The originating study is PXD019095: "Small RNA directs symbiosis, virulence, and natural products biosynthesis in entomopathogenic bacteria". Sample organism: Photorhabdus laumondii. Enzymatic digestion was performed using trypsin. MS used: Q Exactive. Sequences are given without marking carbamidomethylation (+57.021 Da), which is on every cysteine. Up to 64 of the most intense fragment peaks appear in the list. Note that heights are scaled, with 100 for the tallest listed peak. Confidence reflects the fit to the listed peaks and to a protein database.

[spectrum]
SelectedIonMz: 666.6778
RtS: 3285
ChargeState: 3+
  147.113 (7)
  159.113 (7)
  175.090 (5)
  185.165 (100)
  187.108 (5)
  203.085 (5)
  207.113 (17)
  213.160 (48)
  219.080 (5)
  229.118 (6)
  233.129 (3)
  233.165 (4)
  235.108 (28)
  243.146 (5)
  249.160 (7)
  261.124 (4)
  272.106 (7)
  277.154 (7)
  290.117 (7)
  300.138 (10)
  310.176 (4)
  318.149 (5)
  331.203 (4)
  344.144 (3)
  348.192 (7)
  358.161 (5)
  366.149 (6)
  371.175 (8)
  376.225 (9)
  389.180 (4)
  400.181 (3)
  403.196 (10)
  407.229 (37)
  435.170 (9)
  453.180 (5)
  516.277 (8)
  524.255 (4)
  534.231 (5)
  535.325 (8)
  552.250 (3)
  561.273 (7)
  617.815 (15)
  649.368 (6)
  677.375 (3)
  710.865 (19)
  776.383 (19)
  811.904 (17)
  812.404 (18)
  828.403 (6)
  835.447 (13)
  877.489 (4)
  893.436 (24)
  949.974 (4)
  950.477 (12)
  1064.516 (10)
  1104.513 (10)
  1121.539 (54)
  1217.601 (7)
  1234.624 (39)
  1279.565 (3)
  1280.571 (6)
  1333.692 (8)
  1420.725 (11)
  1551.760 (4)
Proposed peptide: VLYAMSVLGNDWNKPYK - 0.99
Formula: C93H140N22O25S
Calculated monoisotopic mass: 1997.0081 Da
Mass error: +1.8 ppm
Protein match: DNA gyrase subunit A (gyrA, A0A6L9JT02)
Location: 48-64
Observed mass: 1997.012 Da
Peak labels:
- y1, 147.11
- y2, 310.18
- y3, 407.23
- y4, 535.33
- y5, 649.37
- y6, 835.45
- y7, 950.48
- y8, 1064.52
- y9, 1121.54
- y9++, 561.27
- y10, 1234.62
- y10++, 617.82
- y11, 1333.69
- y12, 1420.73
- y12++, 710.87
- y13, 1551.76
- y13++, 776.38
- y14++, 811.90
- y15++, 893.44
- y16++, 949.97
- b2, 213.16
- b3, 376.23
- b8, 877.49
- y9-NH3, 1104.51
- y10-NH3, 1217.60
- a2, 185.17
- int(SV-CO), 159.11
- int(AM-CO), 175.09
- int(SV), 187.11
- int(AM), 203.09
- int(YA-CO), 207.11
- int(MS), 219.08
- int(PY-CO), 233.13
- int(YA), 235.11
- int(NK), 243.15
- int(LY-CO), 249.16
- int(PY), 261.12
- int(AMS-H2O), 272.11
- int(LY), 277.15
- int(AMS), 290.12
- int(MSV-H2O), 300.14
- int(MSV), 318.15
- int(LYA), 348.19
- int(YAM), 366.15
- int(AMSV), 389.18
- int(LGND), 400.18
- int(YAMS), 453.18
- y14++ isotope, 812.40